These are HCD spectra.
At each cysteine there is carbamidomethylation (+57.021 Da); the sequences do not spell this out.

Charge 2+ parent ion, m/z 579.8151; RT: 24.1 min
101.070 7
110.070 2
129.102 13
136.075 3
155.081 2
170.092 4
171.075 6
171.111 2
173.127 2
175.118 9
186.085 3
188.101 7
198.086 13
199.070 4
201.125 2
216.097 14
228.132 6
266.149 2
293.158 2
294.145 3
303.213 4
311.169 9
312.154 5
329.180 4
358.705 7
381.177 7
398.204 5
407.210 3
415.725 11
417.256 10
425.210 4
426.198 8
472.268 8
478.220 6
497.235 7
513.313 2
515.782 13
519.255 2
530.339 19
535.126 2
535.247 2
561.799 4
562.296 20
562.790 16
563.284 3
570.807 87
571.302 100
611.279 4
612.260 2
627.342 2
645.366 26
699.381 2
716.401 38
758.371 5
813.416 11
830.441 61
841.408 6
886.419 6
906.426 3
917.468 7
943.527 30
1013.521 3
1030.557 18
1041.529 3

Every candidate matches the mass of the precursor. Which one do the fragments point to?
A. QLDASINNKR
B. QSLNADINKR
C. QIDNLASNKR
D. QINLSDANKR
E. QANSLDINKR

Option: B; peptide: QSLNADINKR. b and y ions matched: 6 for A, 15 for B, 6 for C, 6 for D and 7 for E.

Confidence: very strong
Ions assigned: 571.30 precursor-NH3++, 570.81 precursor-H2O++, 830.44 y7+, 716.40 y6+, 943.53 y8+, 645.37 y5+, 530.34 y4+, 1030.56 y9+, 216.10 b2+, 198.09 b2-H2O+, 515.78 y9++, 813.42 y7-NH3+, 415.73 y7++, 417.26 y3+, 175.12 y1+, 311.17 b3-H2O+, 472.27 y8++, 426.20 b4-NH3+, 497.24 b5-NH3+, 188.10 a2+, 358.71 y6++, 101.07 a1+, 228.13 internal LN, 312.15 b3-NH3+, 329.18 b3+, 199.07 b2-NH3+, 425.21 b4-H2O+, 303.21 y2+, 611.28 b6-H2O+, 1013.52 y9-NH3+, 186.09 internal NA, 407.21 y7-NH3++, 699.38 y6-NH3+, 612.26 b6-NH3+, 513.31 y4-NH3+